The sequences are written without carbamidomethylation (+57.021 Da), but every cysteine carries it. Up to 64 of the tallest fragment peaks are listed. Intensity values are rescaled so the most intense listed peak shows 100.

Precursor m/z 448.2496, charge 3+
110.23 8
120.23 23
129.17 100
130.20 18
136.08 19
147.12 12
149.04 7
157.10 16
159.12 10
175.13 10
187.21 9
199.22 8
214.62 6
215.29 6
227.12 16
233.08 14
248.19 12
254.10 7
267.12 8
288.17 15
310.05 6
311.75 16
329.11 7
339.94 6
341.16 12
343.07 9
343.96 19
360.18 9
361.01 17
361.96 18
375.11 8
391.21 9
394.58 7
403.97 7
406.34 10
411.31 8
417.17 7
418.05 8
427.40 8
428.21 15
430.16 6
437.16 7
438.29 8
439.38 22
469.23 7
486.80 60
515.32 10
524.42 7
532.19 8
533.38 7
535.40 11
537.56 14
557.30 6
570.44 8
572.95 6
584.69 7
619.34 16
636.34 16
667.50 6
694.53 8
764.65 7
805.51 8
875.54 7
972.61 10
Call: GVLTPSQKDEIR [99%]
Modified residues: none
Elemental formula: C57H99N17O20
Precursor mass error: +1.3 ppm
Share of listed intensity explained: 35%
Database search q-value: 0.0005
Peak identities: 129.17 [a2], 486.80 [y8²⁺], 157.10 [b2], 288.17 [y2], 537.56 [y9²⁺], 406.34 [b8²⁺], 175.13 [y1], 515.32 [y4-NH3], 972.61 [y8], 438.29 [y7²⁺], 532.19 [y4], 875.54 [y7], 417.17 [y3], 394.58 [y6²⁺]

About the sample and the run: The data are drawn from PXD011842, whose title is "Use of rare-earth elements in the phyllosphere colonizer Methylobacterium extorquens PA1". organism=Methylorubrum extorquens PA1. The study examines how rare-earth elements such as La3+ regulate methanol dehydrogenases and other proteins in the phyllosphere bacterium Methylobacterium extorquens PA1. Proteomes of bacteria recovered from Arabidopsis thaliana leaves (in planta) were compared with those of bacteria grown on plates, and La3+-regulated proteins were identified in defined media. Sample conditions: strain: PA1; material: bacterial cells. Digest: trypsin. Fragment spectra were generated by HCD and measured on Orbitrap Fusion. Fragment m/z values are accurate only to about 0.5.